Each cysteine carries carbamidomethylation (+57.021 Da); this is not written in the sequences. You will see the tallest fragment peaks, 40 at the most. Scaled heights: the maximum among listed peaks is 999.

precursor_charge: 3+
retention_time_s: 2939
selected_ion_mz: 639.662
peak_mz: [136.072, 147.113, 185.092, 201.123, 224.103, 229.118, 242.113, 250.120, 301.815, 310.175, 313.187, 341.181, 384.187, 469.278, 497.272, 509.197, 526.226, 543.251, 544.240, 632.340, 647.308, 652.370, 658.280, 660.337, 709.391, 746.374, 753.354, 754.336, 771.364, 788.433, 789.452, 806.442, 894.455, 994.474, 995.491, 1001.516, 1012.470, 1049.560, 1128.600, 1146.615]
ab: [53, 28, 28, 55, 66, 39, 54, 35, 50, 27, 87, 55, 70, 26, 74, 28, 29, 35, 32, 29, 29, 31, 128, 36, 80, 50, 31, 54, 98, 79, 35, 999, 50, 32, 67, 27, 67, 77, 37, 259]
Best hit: VEGSGNNLPSGVPGTQLYK, 99%
Molecular formula: C83H133N23O29; Calculated mass: 1915.9640 Da; Intensity explained: 80%; Bonds covered: 11 of 18; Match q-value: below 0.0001; Protein: lytic cellulose monooxygenase (C4-dehydrogenating) (SMACR_05160, A0A8S8ZQW6); Residues: 197-215; Species: Sordaria macrospora; Measured neutral mass: 1915.964 Da
Fragment annotation: {"147.113": "y1", "185.092": "internal PS", "201.123": "a2", "224.103": "internal PSG-H2O", "229.118": "b2", "242.113": "internal PSG", "310.175": "y2", "341.181": "internal PSGV", "384.187": "internal PGTQ", "497.272": "internal PGTQL", "526.226": "b6-H2O", "544.240": "b6", "652.370": "y5", "658.280": "b7", "660.337": "internal PGTQLY", "709.391": "y6", "753.354": "b8-H2O", "754.336": "b8-NH3", "771.364": "b8", "788.433": "y7-H2O", "806.442": "y7", "1012.470": "b11", "1049.560": "y10", "1128.600": "y11-H2O", "1146.615": "y11"}

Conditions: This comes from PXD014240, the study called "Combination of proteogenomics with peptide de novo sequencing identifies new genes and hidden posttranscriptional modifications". In terms of species, the sample is from Sordaria macrospora. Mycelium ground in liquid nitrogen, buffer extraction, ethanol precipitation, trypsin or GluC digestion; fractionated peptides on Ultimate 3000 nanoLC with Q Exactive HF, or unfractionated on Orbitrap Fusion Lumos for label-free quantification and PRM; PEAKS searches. Recorded for this sample: strain: R19027 (wild type); genotype: wild type; genome: PRJNA391581; material: mycelium; time: 7 days; medium: BMM liquid medium; method: trypsin digestion, pH 8. The peptides result from digestion with trypsin.